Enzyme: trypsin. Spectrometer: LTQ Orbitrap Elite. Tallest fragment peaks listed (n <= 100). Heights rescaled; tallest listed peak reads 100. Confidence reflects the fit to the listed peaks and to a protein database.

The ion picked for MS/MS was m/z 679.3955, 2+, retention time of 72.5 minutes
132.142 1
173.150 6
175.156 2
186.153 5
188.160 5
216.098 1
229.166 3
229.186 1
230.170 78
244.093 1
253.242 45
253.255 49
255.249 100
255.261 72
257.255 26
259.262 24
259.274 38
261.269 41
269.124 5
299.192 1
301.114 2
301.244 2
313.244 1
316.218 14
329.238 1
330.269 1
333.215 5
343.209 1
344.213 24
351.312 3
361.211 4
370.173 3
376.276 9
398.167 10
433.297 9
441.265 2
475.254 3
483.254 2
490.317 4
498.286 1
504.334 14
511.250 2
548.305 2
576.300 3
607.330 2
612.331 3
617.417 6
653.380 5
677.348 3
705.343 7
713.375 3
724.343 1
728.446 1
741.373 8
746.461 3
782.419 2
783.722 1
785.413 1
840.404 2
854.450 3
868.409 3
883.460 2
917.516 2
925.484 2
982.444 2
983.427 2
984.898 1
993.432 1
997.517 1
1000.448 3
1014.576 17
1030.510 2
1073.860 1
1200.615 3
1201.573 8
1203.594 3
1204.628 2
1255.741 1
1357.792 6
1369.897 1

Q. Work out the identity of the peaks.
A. 376.276 y(1), 433.297 y(2), 504.334 y(3), 617.417 y(4), 746.461 y(5), 917.516 y(7), 1014.576 y(8), 344.213 b(1), 441.265 b(2), 498.286 b(3), 612.331 b(4), 741.373 b(5), 854.450 b(6), 728.446 y(5)-H2O, 724.343 b(5)-NH3, 316.218 a(1), 713.375 a(5), 230.170 tag ion

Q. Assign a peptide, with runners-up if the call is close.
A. (+229.16)-NPGNEIAGK(+229.16) (confidence 99%)

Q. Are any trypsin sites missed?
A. There are none.

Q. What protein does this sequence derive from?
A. Large ribosomal subunit protein uL11m (MGAL_10B067664, A0A8B6E872), residues 109 to 117 (other genes whose proteins hold it: 1).